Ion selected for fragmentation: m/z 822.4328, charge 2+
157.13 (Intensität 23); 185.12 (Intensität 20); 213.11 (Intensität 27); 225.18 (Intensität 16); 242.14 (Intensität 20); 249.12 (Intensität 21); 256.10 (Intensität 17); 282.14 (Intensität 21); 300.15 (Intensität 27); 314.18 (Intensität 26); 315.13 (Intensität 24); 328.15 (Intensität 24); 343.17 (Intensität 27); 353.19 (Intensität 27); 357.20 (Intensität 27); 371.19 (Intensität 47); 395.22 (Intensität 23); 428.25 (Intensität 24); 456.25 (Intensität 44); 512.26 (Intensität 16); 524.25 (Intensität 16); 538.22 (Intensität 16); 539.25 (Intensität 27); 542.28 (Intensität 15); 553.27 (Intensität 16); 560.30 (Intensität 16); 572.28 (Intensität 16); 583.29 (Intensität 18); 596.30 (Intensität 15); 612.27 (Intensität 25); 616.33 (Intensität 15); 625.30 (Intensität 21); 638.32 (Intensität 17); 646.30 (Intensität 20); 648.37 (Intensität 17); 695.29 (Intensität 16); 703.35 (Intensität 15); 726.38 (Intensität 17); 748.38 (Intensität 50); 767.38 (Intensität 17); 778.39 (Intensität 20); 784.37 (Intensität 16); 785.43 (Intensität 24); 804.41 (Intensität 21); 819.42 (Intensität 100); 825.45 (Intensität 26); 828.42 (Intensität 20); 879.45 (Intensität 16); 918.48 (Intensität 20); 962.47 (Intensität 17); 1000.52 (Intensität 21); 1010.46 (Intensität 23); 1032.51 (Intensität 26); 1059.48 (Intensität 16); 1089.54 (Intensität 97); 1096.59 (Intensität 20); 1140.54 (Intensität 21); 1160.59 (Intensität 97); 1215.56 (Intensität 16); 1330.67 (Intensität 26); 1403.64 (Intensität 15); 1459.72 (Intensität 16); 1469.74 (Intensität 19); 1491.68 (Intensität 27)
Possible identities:
1. AIEGLAGNVASTGEQVK [almost certain]
Mods: none
Chemical formula: C69H118N20O26
Precursor mass error: -1.0 ppm
Matched intensity: 42%
Cleavages seen: 10 of 16
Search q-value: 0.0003
Measured neutral mass: 1642.851 Da
Residues the ladder does not order: A1-I2, S11-T12, G13-K17
Identified fragments: 560.30 y_5 | 748.38 y_7 +ST | 819.42 y_8 +A | 918.48 y_9 +V | 1032.51 y_10 +N | 1089.54 y_11 +G | 1160.59 y_12 +A | 1330.67 y_14 +GL | 1459.72 y_15 +E | 371.19 b_4 | 726.38 b_8 | 825.45 b_9 +V | 542.28 y_5-H2O | 572.28 y_12-NH3(2+) | 778.39 y_16-NH3(2+) | 353.19 b_4-H2O | 879.45 b_10-NH3 | 300.15 int IEG | 315.13 int GEQ

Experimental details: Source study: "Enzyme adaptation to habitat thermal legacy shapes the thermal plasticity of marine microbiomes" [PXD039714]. Experimental condition: organism: marine sediment microbial community; material: marine sediment proteome. The digesting enzyme was trypsin. Instrument for these spectra: TripleTOF 5600.